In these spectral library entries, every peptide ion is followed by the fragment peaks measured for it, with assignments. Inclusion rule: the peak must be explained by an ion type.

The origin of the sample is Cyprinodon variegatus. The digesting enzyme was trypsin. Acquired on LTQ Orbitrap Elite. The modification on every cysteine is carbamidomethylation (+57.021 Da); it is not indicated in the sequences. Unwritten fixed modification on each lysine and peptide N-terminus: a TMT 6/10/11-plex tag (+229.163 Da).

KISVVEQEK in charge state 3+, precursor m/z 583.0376
787.54(100) = b(3),
858.62(73) = a(4),
230.17(69) = whole tag,
886.61(53) = b(4),
1747.09(42) = precursor,
587.43(37) = b(1),
376.28(29) = y(1),
985.68(28) = b(5),
759.55(28) = a(3),
672.52(28) = a(2),
700.51(27) = b(2),
762.42(27) = y(4),
559.43(23) = a(1),
861.49(18) = y(5),
633.38(18) = y(3),
957.69(18) = a(5),
505.32(17) = y(2),
1047.59(10) = y(7),
769.53(10) = b(3)-H2O,
1242.78(10) = b(7),
616.35(9) = y(3)-NH3,
744.41(7) = y(4)-H2O,
1371.82(6) = b(8)
Certainty: 99%

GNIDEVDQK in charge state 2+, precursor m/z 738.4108
230.17(100) = whole tag,
629.35(52) = b(4),
758.39(38) = b(5),
972.48(36) = b(7),
401.24(36) = b(2),
504.33(31) = y(2),
730.39(22) = a(5),
376.27(20) = y(1),
847.47(20) = y(5),
619.36(18) = y(3),
857.45(16) = b(6),
486.32(13) = a(3),
287.19(11) = b(1),
1100.55(9) = b(8)
Certainty: 99%

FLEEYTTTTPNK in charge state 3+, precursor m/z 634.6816
748.41(100) = b(4),
587.37(66) = y(3),
490.32(59) = b(2),
619.37(55) = b(3),
136.08(42) = Imm-Y,
230.17(39) = whole tag,
911.47(30) = b(5),
377.24(21) = b(1),
720.41(20) = a(4),
376.28(19) = y(1),
883.47(15) = a(5),
994.50(9) = b(6)-H2O,
102.06(7) = Imm-E,
294.19(6) = y(3)^2,
591.37(6) = a(3),
349.24(6) = a(1),
688.42(4) = y(4),
120.08(4) = Imm-F,
789.47(4) = y(5)
Certainty: 99%

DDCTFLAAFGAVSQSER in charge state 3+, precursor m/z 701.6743
120.08(100) = Imm-F,
721.30(93) = b(4),
868.37(69) = b(5),
833.41(56) = y(8),
175.12(34) = y(1),
840.37(34) = a(5),
980.47(30) = y(9),
1052.50(25) = b(7),
981.46(23) = b(6),
606.28(22) = y(5),
705.35(18) = y(6),
276.13(17) = int AFG,
703.29(17) = b(4)-H2O,
1051.52(17) = y(10),
693.31(17) = a(4),
620.26(14) = b(3),
230.17(12) = whole tag
Certainty: 99%